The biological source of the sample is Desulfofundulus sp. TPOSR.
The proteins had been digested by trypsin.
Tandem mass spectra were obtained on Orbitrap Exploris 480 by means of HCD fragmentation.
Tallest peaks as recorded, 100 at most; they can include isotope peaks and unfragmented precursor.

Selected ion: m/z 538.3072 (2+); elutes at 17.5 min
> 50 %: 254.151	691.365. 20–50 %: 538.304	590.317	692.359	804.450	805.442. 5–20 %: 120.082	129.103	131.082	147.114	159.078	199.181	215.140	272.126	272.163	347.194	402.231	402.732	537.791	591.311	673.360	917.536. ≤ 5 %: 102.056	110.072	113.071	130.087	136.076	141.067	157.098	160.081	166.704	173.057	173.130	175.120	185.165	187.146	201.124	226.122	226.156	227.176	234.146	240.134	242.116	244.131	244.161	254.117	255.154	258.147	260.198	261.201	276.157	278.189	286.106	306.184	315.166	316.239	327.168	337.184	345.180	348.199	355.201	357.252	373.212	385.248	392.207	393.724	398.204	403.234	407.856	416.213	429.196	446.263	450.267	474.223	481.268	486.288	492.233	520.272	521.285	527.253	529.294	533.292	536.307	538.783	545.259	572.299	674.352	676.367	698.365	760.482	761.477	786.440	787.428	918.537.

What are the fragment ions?
147.114  y1
276.157  y2
347.194  y3
446.263  y4
533.292  y5
590.317  y6
691.365  y7
804.450  y8
917.536  y9
159.078  b2
272.163  b3
385.248  b4
129.103  y1-H2O
130.087  y1-NH3
258.147  y2-H2O
673.360  y7-H2O
337.184  y7-H2O++
786.440  y8-H2O
787.428  y8-NH3
393.724  y8-H2O++
450.267  y9-H2O++
141.067  b2-H2O
254.151  b3-H2O
131.082  a2
357.252  a4
538.304  prec++
187.146  internal TL-CO
199.181  internal LI-CO
215.140  internal TL
226.122  internal GSV-H2O
227.176  internal LI
244.131  internal GSV
315.166  internal GSVA
345.180  internal TGSV
102.056  imm E
160.081  b2 13C
255.154  b3-H2O 13C
348.199  y3 13C
918.537  y9 13C

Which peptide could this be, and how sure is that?
GTLITGSVAEK
Confidence: 0.99

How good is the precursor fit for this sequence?
With a calculated m/z of 538.3033, the error comes to +7.2 ppm.

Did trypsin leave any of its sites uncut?
Missed cleavages: none.

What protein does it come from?
Putative heme d1 biosynthesis radical SAM protein NirJ2 (SAMN02745219_03071, A0A1M6L7A9, Desulfofundulus thermosubterraneus), residues 83 to 93.